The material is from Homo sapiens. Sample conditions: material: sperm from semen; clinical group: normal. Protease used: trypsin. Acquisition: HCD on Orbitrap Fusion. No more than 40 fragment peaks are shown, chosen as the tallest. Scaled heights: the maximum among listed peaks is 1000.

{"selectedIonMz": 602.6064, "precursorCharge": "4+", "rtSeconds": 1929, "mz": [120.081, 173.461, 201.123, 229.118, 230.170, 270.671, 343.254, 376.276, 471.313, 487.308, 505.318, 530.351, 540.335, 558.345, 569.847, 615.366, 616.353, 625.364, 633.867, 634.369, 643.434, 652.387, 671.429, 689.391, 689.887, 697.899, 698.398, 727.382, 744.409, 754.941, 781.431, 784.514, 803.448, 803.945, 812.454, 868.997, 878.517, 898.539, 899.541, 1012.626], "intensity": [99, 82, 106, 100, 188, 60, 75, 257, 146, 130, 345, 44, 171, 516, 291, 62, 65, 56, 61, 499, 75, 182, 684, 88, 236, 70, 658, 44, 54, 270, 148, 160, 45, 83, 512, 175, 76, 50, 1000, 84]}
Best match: [TMT6plex]-IQSLLDIQEK[TMT6plex]EFEK[TMT6plex] (99%)
Modified residues: a TMT 6/10/11-plex tag on the N-terminus, a TMT 6/10/11-plex tag on K10 and a TMT 6/10/11-plex tag on K14
Calculated monoisotopic mass: 2406.3979 Da
Mass error: -0.6 ppm
Explained intensity: 95%
Bonds covered: 13 of 13
Source protein: Ubiquitin carboxyl-terminal hydrolase 7 (USP7, Q93009)
Residues: 1024-1037
Taxon: Homo sapiens
Measured neutral mass: 2406.396 Da
Residues the ladder does not order: none
Peak identities:
899.541,b6
671.429,b4
698.398,y7^2
558.345,b3
812.454,y9^2
634.369,y6^2
505.318,y2
569.847,y5^2
754.941,y8^2
376.276,y1
689.887,y7-17^2
230.170,whole tag
652.387,y3
868.997,y10^2
540.335,b3-18
784.514,b5
781.431,y4
471.313,b2
487.308,y2-18
201.123,internal-SL
229.118,internal-LD
120.081,imm(F)
689.391,y7-18^2
1012.626,b7
803.945,y9-17^2
878.517,b11^2
343.254,b1
643.434,a4
616.353,internal-EK[TMT6plex]E
615.366,internal-QEK[TMT6plex]
625.364,y6-18^2
744.409,internal-QEK[TMT6plex]E
803.448,y9-18^2
530.351,a3